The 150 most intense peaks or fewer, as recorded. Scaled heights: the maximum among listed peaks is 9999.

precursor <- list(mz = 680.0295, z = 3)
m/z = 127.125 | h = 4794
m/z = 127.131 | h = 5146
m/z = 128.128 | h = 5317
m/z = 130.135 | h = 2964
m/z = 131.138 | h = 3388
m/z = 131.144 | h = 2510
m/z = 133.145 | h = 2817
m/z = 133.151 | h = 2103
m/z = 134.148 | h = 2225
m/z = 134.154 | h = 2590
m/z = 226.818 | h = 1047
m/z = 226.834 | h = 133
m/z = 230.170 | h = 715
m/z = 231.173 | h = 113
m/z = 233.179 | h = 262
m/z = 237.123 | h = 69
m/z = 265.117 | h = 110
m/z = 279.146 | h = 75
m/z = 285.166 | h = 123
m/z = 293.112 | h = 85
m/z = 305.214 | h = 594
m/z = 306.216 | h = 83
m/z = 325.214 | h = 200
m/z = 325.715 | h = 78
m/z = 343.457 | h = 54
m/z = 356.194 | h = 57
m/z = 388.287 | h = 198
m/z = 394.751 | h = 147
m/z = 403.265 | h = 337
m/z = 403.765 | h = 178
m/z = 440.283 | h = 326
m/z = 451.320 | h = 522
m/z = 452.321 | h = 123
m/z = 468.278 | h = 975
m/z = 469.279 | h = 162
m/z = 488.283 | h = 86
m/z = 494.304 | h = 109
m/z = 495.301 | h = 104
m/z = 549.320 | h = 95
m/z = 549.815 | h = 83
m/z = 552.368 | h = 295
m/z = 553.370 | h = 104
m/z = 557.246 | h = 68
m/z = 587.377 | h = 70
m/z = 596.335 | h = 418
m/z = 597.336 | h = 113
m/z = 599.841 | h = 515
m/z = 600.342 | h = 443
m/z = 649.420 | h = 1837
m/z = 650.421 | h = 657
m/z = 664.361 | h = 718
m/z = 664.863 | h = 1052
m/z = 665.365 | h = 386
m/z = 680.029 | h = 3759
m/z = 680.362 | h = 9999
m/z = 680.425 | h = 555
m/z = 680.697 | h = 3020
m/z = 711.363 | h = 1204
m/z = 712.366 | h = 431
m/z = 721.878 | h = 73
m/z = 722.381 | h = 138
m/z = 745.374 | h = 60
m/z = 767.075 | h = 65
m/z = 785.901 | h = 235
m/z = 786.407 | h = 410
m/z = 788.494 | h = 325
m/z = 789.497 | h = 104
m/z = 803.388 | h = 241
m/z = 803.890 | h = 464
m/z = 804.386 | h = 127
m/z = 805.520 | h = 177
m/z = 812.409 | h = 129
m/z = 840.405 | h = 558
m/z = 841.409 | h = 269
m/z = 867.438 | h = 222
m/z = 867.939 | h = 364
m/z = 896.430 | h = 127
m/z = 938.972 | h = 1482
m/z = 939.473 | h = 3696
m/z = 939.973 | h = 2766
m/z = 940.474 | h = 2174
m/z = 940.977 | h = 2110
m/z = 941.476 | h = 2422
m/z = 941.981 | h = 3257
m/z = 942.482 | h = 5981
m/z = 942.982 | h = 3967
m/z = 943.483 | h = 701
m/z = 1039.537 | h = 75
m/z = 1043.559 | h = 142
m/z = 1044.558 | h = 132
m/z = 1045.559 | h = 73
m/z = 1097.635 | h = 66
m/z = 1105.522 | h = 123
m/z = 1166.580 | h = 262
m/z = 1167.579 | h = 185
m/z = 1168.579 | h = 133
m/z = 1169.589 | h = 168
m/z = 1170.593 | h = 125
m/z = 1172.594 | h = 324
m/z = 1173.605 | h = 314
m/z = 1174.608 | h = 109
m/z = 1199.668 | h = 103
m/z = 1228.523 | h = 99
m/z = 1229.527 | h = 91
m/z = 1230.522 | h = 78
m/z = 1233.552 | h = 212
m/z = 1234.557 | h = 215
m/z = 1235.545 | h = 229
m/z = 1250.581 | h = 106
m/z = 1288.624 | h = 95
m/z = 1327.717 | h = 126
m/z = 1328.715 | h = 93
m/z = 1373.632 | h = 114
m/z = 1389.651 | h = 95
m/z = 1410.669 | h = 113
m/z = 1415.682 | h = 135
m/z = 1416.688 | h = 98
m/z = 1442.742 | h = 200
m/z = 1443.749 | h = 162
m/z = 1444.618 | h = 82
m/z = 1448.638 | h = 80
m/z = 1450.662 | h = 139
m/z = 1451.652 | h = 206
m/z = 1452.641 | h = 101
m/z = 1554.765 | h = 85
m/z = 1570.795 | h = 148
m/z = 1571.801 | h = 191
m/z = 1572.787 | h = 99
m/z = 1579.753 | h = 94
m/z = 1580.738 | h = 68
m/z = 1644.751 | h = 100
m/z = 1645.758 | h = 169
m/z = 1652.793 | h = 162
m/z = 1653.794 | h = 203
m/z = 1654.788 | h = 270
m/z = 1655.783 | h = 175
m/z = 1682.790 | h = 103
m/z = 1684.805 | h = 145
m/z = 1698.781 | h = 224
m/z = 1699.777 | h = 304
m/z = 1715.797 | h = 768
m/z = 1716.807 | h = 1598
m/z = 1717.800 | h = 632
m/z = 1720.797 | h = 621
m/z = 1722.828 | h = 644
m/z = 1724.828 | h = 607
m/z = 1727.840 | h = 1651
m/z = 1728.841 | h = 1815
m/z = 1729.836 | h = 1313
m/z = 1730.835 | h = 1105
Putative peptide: [TMTpro]-YQDETYERPTK[TMTpro]
Confidence: almost certain, 99%
Also possible: none in contention
Mods: a TMTpro tag on the N-terminus and a TMTpro tag on K11; Chemical formula: C78[13C]14H142N18[15N]4O29; Theoretical neutral mass: 2037.0664 Da; Cleavages seen: 9 of 10; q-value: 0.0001; Source protein: Fibronectin type-III domain-containing protein (Bd3027, Q6MIW8); Residues: 195-205; Protein's organism: Bdellovibrio bacteriovorus
Ions assigned: reporter = 127.125; reporter = 127.131; reporter = 128.128; reporter = 130.135; reporter = 131.138; reporter = 131.144; reporter = 133.145; reporter = 133.151; reporter = 134.148; reporter = 134.154; intact tag = 305.214; intact tag isotope = 306.216; y3 2+ = 325.214; y3 2+ isotope = 325.715; y4-NH3 2+ = 394.751; y4 2+ = 403.265; y4 2+ isotope = 403.765; a1 = 440.283; y1 = 451.320; y1 isotope = 452.321; b1 = 468.278; b1 isotope = 469.279; y6 2+ = 549.320; y2 = 552.368; y2 isotope = 553.370; b2 = 596.335; b2 isotope = 597.336; y7 2+ = 599.841; y7 2+ isotope = 600.342; y3 = 649.420; y3 isotope = 650.421; y8 2+ = 664.361; y8 2+ isotope = 664.863; y8 2+ 2nd isotope = 665.365; p 3+ = 680.029; b3 = 711.363; b3 isotope = 712.366; y9 2+ = 721.878; y10 2+ = 785.901; y10 2+ isotope = 786.407; y4-NH3 = 788.494; y4-NH3 isotope = 789.497; y4 = 805.520; a4 = 812.409; b4 = 840.405; b4 isotope = 841.409; y6 = 1097.635; b7 = 1233.552; b7 isotope = 1234.557; y8 = 1327.717; y8 isotope = 1328.715; b8 = 1389.651; y9 = 1442.742; y9 isotope = 1443.749; y10 = 1570.795; y10 isotope = 1571.801

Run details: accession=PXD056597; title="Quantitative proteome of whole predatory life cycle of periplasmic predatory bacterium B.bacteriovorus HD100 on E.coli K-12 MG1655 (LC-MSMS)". Organism of origin: Bdellovibrio bacteriovorus HD100. Conditions of this sample: strain: HD100 and K-12 MG1655; material: cell pellet; genotype: wild type; medium: Ca/HEPES buffer. Cleavage enzyme: trypsin. Acquired on Orbitrap Fusion Lumos.